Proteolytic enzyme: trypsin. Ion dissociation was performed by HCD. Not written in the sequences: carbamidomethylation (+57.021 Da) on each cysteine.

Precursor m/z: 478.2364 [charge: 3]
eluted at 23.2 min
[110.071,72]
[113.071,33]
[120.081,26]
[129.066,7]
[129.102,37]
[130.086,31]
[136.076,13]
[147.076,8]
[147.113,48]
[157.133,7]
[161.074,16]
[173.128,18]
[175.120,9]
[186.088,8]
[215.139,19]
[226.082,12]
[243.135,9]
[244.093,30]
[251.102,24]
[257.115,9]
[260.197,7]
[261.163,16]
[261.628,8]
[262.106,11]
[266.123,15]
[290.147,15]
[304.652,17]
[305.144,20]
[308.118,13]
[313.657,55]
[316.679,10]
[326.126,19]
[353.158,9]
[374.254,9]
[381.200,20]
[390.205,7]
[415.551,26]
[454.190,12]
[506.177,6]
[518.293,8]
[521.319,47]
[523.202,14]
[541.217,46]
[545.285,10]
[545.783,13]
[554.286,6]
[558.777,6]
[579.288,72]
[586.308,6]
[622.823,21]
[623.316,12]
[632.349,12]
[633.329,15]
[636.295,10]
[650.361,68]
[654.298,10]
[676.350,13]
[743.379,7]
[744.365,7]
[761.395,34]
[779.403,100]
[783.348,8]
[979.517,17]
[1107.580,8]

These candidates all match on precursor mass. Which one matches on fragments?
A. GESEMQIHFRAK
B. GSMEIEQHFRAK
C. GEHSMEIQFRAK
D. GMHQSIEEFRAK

Which one? D, GMHQSIEEFRAK.

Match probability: 99%
Labelled peaks: y1 (147.113) | y3 (374.254) | y4 (521.319) | y4(2+) (261.163) | y5 (650.361) | y6 (779.403) | y6(2+) (390.205) | y8 (979.517) | y9 (1107.580) | y9(2+) (554.286) | y10(2+) (622.823) | y10(3+) (415.551) | b3 (326.126) | b4 (454.190) | b5 (541.217) | b6 (654.298) | b7 (783.348) | y1-H2O (129.102) | y1-NH3 (130.086) | y5-H2O (632.349) | y5-NH3 (633.329) | y5-H2O(2+) (316.679) | y6-H2O (761.395) | y6-H2O(2+) (381.200) | y9-H2O(2+) (545.285) | y9-NH3(2+) (545.783) | b3-H2O (308.118) | b5-H2O (523.202) | b5-H2O(2+) (262.106) | b6-H2O (636.295) | a2 (161.074) | internal-IE-CO (215.139) | internal-IE (243.135) | internal-HQ (266.123) | internal-HQS (353.158) | imm. H (110.071) | imm. F (120.081)